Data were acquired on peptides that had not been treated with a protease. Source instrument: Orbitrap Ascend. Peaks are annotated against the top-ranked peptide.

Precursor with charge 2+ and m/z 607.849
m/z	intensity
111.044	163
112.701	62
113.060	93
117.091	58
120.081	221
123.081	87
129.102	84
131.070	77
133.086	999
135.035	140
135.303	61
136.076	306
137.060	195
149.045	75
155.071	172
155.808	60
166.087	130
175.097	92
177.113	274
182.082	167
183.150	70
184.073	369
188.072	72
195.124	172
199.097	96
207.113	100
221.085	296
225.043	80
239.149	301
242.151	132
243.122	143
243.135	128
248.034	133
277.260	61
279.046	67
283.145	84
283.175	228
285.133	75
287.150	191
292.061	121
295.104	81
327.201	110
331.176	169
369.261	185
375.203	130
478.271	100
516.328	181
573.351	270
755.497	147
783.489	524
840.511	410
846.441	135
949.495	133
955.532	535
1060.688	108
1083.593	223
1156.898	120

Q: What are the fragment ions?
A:
- b9, 955.532
- b7, 783.489
- b8, 840.511
- b5, 573.351
- b10, 1083.593
- imm. F, 120.081
- b3, 369.261
- b4, 516.328
- a7, 755.497
- y8, 846.441
- y2-H2O, 242.151
- y2-NH3, 243.135
- b9++, 478.271

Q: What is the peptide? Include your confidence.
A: {"RLVFGPLGDQL": "high, 99%"}

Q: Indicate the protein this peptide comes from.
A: ETS-related transcription factor Elf-3 (ELF3, P78545), residues 111 to 121.

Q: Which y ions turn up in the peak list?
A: y8.